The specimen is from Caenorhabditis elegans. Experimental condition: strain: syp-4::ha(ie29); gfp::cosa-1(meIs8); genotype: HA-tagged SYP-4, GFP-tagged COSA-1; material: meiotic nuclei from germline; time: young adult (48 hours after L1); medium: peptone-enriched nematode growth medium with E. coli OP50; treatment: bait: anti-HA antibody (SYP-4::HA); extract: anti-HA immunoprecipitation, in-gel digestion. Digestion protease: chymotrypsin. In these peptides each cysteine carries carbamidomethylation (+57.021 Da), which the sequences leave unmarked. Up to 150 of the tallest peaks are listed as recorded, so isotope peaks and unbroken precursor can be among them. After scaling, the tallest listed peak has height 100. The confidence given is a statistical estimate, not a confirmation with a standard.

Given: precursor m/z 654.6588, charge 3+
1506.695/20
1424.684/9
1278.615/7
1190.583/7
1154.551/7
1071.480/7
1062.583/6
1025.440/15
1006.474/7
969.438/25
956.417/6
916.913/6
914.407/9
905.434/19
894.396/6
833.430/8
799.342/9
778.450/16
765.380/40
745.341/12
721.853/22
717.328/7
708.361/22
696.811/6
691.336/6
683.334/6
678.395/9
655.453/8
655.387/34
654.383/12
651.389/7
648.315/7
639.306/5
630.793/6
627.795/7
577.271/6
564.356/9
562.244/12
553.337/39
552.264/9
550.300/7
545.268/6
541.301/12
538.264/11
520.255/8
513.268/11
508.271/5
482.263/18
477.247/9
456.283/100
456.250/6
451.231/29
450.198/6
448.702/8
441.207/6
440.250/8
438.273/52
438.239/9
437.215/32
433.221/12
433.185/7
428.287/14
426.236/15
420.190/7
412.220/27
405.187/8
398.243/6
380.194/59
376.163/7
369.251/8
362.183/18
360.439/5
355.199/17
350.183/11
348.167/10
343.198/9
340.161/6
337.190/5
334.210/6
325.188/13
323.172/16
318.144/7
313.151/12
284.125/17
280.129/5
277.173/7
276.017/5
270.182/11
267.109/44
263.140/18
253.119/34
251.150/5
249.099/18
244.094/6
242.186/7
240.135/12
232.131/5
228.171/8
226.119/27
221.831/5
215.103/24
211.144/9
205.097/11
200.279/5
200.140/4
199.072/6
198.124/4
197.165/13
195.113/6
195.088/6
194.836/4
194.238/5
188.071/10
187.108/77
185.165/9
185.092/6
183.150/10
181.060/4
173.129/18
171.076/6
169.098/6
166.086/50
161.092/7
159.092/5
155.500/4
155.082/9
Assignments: 166.086 -> y1 +F, 253.119 -> y2 +S, 482.263 -> y4 +KT, 708.361 -> y6 +PE, 765.380 -> y7 +G, 969.438 -> y9 +GM(+15.99), 1506.695 -> y14, 215.103 -> b2 +DV, 343.198 -> b3 +K, 456.283 -> b4 +L, 553.337 -> b5 +P, 277.173 -> b5^2, 778.450 -> b7 +PQ, 691.336 -> y6-17, 905.434 -> y9-64, 696.811 -> y13-17^2, 745.341 -> y14-17^2, 325.188 -> b3-18, 438.273 -> b4-18, 438.239 -> b8-17^2, 187.108 -> a2, 428.287 -> a4, 284.125 -> int. GPE, 323.172 -> int. PPQ, 337.190 -> int. PEK-18, 340.161 -> int. PQN, 355.199 -> int. PEK, 412.220 -> int. GPEK, 437.215 -> int. PPQN, 441.207 -> int. PQNT, 456.250 -> int. PEKT, 538.264 -> int. PPQNT
Best match: DVKLPPQNTGM(+15.99)GPEKTSF (confidence 0.99)
Mass error: -0.9 ppm; Share of listed intensity explained: 45%; Bond coverage: 11 of 17; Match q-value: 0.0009; Protein: Large ribosomal subunit protein uL10 (rplp-0, Q93572); Location: 120-137; Protein's organism: Caenorhabditis elegans; Observed mass: 1960.955 Da; Peptide ends: one end was not made by the enzyme